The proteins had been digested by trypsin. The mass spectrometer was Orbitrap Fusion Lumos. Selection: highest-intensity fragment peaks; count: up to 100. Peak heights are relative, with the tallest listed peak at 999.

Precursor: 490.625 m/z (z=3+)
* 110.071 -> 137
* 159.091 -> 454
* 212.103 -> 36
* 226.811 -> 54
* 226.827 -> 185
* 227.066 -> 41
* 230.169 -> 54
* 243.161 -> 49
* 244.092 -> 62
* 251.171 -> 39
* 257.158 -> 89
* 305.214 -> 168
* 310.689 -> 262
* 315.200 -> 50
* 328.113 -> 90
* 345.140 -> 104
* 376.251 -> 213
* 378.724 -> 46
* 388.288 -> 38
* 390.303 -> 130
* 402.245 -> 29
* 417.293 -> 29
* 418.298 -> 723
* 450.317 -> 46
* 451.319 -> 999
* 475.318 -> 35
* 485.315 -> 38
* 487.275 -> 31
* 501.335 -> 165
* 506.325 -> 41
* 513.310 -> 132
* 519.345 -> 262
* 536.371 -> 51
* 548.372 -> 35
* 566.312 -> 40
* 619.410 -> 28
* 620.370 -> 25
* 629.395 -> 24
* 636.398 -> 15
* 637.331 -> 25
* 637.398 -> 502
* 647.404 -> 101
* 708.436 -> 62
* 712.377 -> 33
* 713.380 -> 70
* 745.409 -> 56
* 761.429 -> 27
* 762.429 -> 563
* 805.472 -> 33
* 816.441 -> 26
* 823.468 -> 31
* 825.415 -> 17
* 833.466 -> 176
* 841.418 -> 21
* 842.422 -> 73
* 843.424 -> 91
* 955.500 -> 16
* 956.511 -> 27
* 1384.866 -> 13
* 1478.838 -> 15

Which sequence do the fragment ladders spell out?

Neutral precursor mass: 1468.853 Da, from m/z 490.625 at charge 3+.

y ladder, read from the C-terminal end, beginning with water plus a proton (19.018):
y1 451.319: +432.301 = K(+304.21)
y2 637.398: +186.079 = W
y3 708.436: +71.038 = A
y4 823.468: +115.032 = D
Spacing between the final y ion and MH+: 646.39 = a gap consistent with R + W, after taking off the terminal +304.21

b-ion series, N-terminus onward, starting at 1.007 (a proton):
b1 418.298: +417.291 = L/I with the terminal +304.21
b2 519.345: +101.047 = T
b3 647.404: +128.059 = Q
b4 762.429: +115.025 = D
b5 833.466: +71.037 = A
From the last b ion up to MH+ less water: 618.38 = a gap consistent with K(+304.21) + W

Peptide: [TMTpro]-ITQDAWK[TMTpro] | calculated mass: 1468.854 Da. The ladders do not distinguish L from I.

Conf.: 0.99
Fragment annotation:
159.091	Imm-W
244.092	internal QD
305.214	cleaved tag
310.689	y2-NH3++
345.140	internal TQD
390.303	a1
418.298	b1
451.319	y1
501.335	b2-H2O
519.345	b2
619.410	a3
620.370	y2-NH3
629.395	b3-H2O
637.398	y2
647.404	b3
708.436	y3
745.409	b4-NH3
762.429	b4
805.472	a5
816.441	b5-NH3
823.468	y4
833.466	b5